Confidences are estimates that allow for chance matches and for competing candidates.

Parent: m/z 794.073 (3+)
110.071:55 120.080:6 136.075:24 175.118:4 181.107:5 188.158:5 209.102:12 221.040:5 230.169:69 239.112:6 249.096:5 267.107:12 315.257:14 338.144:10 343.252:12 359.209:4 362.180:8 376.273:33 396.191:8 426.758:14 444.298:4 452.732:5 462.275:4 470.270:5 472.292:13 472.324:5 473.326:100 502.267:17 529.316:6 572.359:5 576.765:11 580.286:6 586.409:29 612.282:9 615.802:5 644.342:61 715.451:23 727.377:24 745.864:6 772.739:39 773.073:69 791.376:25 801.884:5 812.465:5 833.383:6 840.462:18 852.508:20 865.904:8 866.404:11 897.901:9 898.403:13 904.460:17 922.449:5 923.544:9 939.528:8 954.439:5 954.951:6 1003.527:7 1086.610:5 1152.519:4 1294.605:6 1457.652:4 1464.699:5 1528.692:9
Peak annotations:
376.273,y1 +K[+229.1629]
473.326,y2 +P
586.409,y3 +L
715.451,y4 +E
852.508,y5 +H
426.758,y5^2
923.544,y6 +A
462.275,y6^2
1086.610,y7 +Y
954.951,y15^2
343.252,b1 +[+229.1629]-I
472.292,b2 +E
529.316,b3 +G
644.342,b4 +D
791.376,b5 +M[+15.9949]
904.460,b6 +I
1003.527,b7 +V
1152.519,b8 +C[+45.9877]
1294.605,b10 +AA
1457.652,b11 +Y
1528.692,b12 +A
833.383,b13^2 +H
897.901,b14^2 +E
954.439,b15^2 +L
727.377,b5-CH4SO
840.462,b6-CH4SO
939.528,b7-CH4SO
1464.699,b12-CH4SO
315.257,a1
444.298,a2
772.739,p-CH4SO^3
181.107,AH-CO internal
209.102,AH internal
221.040,C[+45.9877]A internal
239.112,HE-CO internal
249.096,HE-H2O internal
267.107,HE internal
338.144,AHE internal
110.071,H immonium
136.075,Y immonium
230.169,whole tag
773.073,p-CH4SO^3 isotope
898.403,b14^2 isotope
Top hit: [+229.1629]-IEGDM[+15.9949]IVC[+45.9877]AAYAHELPK[+229.1629] (confident)
Molecular formula: C99[13C]8H172N22[15N]2O30S3 | Explained intensity: 85% | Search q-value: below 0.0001 | Order not shown by the fragments: none

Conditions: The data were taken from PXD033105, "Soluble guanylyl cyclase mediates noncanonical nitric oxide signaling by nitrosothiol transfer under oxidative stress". Organisms in this study: Mus musculus and Rattus norvegicus. Digestion protease: trypsin. Instrument used: Q Exactive HF.